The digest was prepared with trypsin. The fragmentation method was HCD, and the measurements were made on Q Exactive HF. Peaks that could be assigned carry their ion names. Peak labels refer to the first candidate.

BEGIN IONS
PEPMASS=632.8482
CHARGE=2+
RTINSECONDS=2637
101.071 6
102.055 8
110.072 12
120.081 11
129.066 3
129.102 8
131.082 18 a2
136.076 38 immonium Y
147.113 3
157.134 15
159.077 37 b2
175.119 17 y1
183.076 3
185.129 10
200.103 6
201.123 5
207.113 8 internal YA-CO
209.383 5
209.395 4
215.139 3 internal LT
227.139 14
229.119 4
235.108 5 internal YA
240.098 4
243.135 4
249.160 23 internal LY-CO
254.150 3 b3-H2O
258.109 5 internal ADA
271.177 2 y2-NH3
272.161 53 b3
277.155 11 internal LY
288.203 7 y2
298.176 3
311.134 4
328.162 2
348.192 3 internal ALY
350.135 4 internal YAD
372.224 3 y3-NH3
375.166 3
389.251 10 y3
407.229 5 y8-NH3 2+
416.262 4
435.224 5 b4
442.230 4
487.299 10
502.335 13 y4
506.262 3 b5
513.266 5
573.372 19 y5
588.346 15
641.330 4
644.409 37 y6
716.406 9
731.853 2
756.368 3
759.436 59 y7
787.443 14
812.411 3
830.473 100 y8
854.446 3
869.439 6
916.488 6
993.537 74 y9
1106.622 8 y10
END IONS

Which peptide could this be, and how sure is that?
SALYADAALTIR
Estimated confidence: 99%
Likely co-fragmented peptide: AIEQAQIDLEAQTAQLR, charge 3, m/z 633.34; its peaks: b2 185.129, y3 416.262, b4 442.230, y4 487.299, b5 513.266, y5 588.346, b6 641.330, y6 716.406, y7 787.443, b8 869.439, y8 916.488